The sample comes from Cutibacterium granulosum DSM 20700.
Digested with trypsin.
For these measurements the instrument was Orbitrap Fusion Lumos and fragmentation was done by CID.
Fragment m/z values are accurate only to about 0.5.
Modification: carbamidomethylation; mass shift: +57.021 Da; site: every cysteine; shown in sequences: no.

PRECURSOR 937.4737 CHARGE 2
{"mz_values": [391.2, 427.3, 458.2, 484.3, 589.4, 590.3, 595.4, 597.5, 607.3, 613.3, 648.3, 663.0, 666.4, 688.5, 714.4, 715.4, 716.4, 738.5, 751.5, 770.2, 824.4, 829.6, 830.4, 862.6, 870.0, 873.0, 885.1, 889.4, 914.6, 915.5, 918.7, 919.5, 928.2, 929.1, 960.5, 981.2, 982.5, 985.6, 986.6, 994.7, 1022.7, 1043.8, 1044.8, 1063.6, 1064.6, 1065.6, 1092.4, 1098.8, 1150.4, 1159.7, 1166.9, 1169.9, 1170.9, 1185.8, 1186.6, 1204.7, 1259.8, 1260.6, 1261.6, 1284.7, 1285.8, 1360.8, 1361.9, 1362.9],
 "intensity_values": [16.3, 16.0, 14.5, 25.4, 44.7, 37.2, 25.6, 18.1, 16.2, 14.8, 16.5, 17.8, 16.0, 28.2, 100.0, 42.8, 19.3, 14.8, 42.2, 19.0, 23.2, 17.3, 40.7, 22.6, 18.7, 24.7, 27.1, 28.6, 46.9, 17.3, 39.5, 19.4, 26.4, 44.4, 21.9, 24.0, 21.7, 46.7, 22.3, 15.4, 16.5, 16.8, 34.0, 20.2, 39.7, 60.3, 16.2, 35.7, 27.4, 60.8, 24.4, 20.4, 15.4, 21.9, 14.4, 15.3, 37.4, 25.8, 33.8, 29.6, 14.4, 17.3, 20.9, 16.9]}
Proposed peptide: KDMAMQAIAYGSVYVAR
Estimated confidence: 99%
PTMs: none
Theoretical neutral mass: 1872.9226 Da
Backbone bonds with an ion: 5 of 16
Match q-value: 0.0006
Stretches of unproven order: K1-A7, G11-S12, V13-R17
Peak assignments: 914.6 (y8), 985.6 (y9), 589.4 (y5-18), 751.5 (y7), 1098.8 (y10), 889.4 (b8), 986.6 (y9+i), 960.5 (b9), 915.5 (y8+i), 607.3 (y5)